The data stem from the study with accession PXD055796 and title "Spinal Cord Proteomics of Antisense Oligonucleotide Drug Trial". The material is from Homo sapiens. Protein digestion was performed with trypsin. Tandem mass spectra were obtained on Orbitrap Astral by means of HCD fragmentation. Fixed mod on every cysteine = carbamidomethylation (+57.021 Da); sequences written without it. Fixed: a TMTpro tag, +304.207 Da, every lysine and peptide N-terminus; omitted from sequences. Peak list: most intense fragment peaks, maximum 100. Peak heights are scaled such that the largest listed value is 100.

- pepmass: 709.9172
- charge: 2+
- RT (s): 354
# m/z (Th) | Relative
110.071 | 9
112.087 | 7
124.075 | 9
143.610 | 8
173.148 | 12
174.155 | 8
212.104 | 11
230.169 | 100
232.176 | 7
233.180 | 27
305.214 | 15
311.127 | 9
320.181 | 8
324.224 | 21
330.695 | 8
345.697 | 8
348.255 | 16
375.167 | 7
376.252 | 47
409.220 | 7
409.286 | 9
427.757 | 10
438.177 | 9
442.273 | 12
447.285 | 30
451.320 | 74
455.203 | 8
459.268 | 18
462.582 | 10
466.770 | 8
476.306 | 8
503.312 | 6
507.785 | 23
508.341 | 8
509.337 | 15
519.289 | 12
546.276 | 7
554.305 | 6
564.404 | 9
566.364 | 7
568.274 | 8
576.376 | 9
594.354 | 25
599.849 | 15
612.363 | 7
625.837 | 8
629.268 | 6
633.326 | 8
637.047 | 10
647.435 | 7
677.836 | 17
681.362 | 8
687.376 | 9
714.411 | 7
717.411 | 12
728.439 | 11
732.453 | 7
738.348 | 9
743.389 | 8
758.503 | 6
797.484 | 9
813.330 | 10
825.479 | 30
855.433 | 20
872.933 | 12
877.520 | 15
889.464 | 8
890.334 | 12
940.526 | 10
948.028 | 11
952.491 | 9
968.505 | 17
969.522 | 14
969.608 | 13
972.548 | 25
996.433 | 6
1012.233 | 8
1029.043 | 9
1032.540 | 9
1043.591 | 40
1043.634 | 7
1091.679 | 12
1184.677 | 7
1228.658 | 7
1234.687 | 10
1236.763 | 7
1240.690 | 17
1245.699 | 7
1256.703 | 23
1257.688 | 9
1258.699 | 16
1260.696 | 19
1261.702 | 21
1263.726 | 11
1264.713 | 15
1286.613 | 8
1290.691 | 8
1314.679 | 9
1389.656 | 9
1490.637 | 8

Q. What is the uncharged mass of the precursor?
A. The calculation (m/z − 1.00728) × 2 returns 1417.820 Da.

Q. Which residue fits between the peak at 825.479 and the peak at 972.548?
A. Measured gap 147.069 versus residue mass 147.068: a match to phenylalanine (F).

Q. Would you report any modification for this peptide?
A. No reportable modification.

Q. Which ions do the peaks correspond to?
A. [(451.32, "y1 +K"), (564.40, "y2 +I"), (825.48, "y4 +TC"), (972.55, "y5 +F"), (1043.59, "y6 +A"), (376.25, "b1 +A"), (447.29, "b2 +A"), (594.35, "b3 +F"), (855.43, "b5 +TC"), (968.51, "b6 +I"), (348.26, "a1"), (566.36, "a3"), (940.53, "a6"), (375.17, "int TCI"), (305.21, "tag ion")]

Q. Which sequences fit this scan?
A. AAFTCIK [high, 95%]

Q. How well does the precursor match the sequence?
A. Calculated m/z: 709.9197; error: -3.5 ppm.

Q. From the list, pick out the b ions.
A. b1, b2, b3, b5 and b6.

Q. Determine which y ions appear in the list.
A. y1, y2, y4, y5 and y6.